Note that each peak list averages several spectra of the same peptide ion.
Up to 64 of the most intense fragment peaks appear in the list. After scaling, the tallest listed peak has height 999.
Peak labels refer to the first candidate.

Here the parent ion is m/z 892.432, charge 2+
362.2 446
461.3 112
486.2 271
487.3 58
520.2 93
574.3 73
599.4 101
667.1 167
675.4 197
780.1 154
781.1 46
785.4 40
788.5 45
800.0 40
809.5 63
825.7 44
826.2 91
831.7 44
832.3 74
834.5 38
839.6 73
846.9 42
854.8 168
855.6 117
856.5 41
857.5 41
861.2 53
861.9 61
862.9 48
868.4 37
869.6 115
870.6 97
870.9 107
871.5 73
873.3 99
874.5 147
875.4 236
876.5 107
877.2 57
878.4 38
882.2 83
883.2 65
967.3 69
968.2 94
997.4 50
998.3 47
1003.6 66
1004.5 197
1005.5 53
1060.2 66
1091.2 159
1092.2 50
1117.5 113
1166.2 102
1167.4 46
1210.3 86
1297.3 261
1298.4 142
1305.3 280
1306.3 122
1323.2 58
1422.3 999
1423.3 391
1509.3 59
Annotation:
mz,ion
1422.3,b12
362.2,y3
1423.3,b12+i
875.4,y8
1004.5,y9
675.4,y6
667.1,b5
1091.2,b9-18
780.1,b6
1117.5,y10
461.3,y4
876.5,y8+i
968.2,a8
520.2,b4
1210.3,b10
574.3,y5
1005.5,y9+i
781.1,b6+i
788.5,y7
857.5,y8-18
Possible sequences: {"C[Pyro-carbamidomethyl]FNDFIESLTLVSQK": "99%"}
Mods: cyclised carbamidomethylation on C1
Intensity explained: 50%
Bond coverage: 9 of 14
Protein: Large neutral amino acids transporter small subunit 2 (Slc7a8, Q9WVR6)
Location: 476-490
Taxon: Rattus norvegicus
Order not fixed by the main ion series: C1-D4, S13-K15

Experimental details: Derived from Rattus norvegicus. Fragment ions were generated by CID. Fragment masses are of low resolution, good to about 0.5 m/z.